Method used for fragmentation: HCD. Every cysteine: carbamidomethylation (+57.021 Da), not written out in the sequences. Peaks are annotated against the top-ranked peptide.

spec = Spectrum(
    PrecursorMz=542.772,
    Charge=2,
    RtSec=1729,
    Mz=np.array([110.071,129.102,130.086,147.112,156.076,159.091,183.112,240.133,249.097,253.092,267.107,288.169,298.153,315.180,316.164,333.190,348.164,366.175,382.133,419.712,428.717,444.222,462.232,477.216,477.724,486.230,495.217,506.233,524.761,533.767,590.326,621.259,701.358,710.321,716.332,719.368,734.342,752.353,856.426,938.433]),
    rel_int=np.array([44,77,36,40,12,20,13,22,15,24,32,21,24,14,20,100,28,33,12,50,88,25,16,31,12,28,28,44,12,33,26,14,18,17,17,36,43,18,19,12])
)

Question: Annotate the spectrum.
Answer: 110.071 (Imm-H), 129.102 (y1-H2O), 130.086 (y1-NH3), 147.112 (y1), 159.091 (Imm-W), 249.097 (int(HE-H2O)), 253.092 (int(DH)), 267.107 (int(HE)), 315.180 (y2-H2O), 316.164 (y2-NH3), 333.190 (y2), 348.164 (b3-H2O), 366.175 (b3), 382.133 (int(DHE)), 419.712 (y6-H2O++), 428.717 (y6++), 444.222 (y3-H2O), 462.232 (y3), 486.230 (y7++), 495.217 (b4), 533.767 (prec-H2O++), 590.326 (y4), 701.358 (y5-H2O), 719.368 (y5), 734.342 (b6-H2O), 752.353 (b6), 856.426 (y6), 938.433 (b7)

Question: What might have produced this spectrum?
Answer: LDHEKEWK
Certainty: 99%
Next best: none found